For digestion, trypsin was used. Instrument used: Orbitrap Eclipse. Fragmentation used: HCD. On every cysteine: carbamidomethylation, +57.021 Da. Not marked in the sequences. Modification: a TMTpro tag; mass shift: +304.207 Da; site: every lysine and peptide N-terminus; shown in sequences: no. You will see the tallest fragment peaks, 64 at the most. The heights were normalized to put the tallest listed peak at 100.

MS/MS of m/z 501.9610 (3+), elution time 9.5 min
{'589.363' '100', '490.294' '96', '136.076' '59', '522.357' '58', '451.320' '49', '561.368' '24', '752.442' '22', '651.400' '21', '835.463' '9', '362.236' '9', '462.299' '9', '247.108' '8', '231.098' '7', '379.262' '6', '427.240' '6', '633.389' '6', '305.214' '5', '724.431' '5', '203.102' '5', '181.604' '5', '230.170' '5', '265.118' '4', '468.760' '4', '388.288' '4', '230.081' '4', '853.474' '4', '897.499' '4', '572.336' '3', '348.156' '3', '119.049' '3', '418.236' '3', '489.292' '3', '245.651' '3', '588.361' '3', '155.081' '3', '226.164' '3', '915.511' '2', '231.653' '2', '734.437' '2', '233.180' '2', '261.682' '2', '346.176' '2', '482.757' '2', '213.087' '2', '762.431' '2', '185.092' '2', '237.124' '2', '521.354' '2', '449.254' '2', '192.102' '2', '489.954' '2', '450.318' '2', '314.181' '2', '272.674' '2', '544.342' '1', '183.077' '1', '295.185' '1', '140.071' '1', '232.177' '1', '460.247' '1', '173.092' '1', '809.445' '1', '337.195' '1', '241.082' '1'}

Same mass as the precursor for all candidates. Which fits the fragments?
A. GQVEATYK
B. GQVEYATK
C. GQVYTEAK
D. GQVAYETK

GQVYTEAK, choice C. Ion types: b and y; matched: 6 for A, 6 for B, 11 for C and 6 for D.

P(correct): 0.99
Labelled peaks:
136.076,Imm-Y
203.102,internal TE-CO
213.087,internal TE-H2O
226.164,y1 2+
231.098,internal TE
237.124,internal YT-CO
247.108,internal YT-H2O
261.682,y2 2+
265.118,internal YT
305.214,whole tag
362.236,b1
449.254,y5-H2O 2+
451.320,y1
462.299,a2
490.294,b2
522.357,y2
561.368,a3
572.336,b3-NH3
589.363,b3
633.389,y3-H2O
651.400,y3
734.437,y4-H2O
752.442,y4
835.463,b5-H2O
853.474,b5
897.499,y5-H2O
915.511,y5